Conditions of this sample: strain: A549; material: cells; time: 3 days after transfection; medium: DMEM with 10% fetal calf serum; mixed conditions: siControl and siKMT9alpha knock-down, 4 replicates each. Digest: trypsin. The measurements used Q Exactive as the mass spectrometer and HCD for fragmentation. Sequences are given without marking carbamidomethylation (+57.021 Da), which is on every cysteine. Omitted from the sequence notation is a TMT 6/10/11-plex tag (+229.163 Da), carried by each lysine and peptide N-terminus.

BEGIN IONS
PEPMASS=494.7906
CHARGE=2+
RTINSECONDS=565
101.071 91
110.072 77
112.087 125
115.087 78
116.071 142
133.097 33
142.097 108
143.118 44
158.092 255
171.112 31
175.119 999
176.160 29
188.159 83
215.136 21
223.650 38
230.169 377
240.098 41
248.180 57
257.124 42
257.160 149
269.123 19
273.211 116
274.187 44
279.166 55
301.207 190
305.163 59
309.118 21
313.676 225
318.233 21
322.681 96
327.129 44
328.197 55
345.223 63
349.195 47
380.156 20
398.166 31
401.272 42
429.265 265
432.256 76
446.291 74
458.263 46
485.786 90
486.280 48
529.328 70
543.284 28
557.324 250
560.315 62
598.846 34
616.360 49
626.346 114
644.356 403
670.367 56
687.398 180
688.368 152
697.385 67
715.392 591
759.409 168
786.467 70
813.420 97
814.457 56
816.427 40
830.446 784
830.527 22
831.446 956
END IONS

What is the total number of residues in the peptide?
A total of 7 residues.

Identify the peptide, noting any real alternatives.
AQQSAVR [99%]

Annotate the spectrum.
101.071 (immonium Q) | 112.087 (immonium R-NH3) | 143.118 (int AV-CO) | 158.092 (y1-NH3) | 171.112 (int AV) | 175.119 (y1) | 230.169 (whole tag) | 257.124 (int QQ) | 257.160 (y2-NH3) | 273.211 (a1) | 274.187 (y2) | 301.207 (b1) | 328.197 (y3-NH3) | 345.223 (y3) | 401.272 (a2) | 429.265 (b2) | 432.256 (y4) | 485.786 (parent-H2O^2) | 486.280 (parent-NH3^2) | 529.328 (a3) | 543.284 (y5-NH3) | 557.324 (b3) | 560.315 (y5) | 616.360 (a4) | 626.346 (b4-H2O) | 644.356 (b4) | 670.367 (y6-H2O) | 687.398 (a5) | 688.368 (y6) | 697.385 (b5-H2O) | 715.392 (b5) | 786.467 (a6) | 814.457 (b6)

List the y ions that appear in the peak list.
y1, y2, y3, y4, y5 and y6.

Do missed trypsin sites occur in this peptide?
No, none.

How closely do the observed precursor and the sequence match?
Theoretical m/z 494.7905; mass error +0.2 ppm.